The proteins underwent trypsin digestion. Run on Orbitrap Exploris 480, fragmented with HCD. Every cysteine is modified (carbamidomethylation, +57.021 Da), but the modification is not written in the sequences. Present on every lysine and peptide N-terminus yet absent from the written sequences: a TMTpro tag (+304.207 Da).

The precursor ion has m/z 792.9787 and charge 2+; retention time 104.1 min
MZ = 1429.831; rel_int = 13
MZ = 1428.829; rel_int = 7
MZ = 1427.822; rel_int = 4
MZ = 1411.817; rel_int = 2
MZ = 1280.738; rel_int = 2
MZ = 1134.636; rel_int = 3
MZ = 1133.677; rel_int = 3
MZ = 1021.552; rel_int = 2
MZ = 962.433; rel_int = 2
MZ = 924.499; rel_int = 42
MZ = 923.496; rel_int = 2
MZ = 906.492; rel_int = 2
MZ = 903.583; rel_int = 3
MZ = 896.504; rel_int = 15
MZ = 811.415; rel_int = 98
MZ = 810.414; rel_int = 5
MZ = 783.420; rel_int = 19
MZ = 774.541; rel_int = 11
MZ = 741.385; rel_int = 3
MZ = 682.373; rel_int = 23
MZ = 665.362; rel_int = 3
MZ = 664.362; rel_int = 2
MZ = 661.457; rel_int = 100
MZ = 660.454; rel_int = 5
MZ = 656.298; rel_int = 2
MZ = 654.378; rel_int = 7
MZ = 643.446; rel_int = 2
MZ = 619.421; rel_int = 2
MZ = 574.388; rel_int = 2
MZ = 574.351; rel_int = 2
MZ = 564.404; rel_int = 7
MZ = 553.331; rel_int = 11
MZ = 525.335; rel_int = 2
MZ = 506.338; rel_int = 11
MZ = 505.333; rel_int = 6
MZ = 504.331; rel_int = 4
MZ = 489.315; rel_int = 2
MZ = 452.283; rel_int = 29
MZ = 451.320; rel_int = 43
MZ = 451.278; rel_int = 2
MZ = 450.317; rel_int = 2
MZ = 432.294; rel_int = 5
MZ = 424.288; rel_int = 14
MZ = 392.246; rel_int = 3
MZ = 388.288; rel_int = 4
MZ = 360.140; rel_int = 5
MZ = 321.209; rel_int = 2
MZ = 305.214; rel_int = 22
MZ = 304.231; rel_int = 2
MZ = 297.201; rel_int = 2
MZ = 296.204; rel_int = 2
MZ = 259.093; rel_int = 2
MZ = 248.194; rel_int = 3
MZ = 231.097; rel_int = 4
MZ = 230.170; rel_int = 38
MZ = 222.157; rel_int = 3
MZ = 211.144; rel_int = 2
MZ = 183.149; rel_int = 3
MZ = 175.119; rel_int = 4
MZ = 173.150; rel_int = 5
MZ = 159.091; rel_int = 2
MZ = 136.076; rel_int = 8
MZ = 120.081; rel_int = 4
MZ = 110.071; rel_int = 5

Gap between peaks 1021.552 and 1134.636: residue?
The difference is 113.084, which corresponds to leucine or isoleucine (L/I), residue mass 113.084.

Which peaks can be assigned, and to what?
451.320: y1 +K, 564.404: y2 +L, 661.457: y3 +P, 774.541: y4 +I, 903.583: y5 +E, 1133.677: y7 +TE, 452.283: b1 +F, 553.331: b2 +T, 682.373: b3 +E, 811.415: b4 +E, 924.499: b5 +I, 1021.552: b6 +P, 1134.636: b7 +L, 643.446: y3-18, 664.362: b3-18, 906.492: b5-18, 424.288: a1, 525.335: a2, 654.378: a3, 783.420: a4, 896.504: a5, 183.149: IP-28 internal, 211.144: IP internal, 231.097: TE internal, 259.093: EE internal, 360.140: TEE internal, 120.081: imm(F), 305.214: cleaved tag

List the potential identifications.
FTEEIPLK (high)

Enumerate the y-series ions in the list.
y1, y2, y3, y4, y5 and y7.

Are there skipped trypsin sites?
It has none.

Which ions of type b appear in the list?
b1, b2, b3, b4, b5, b6 and b7.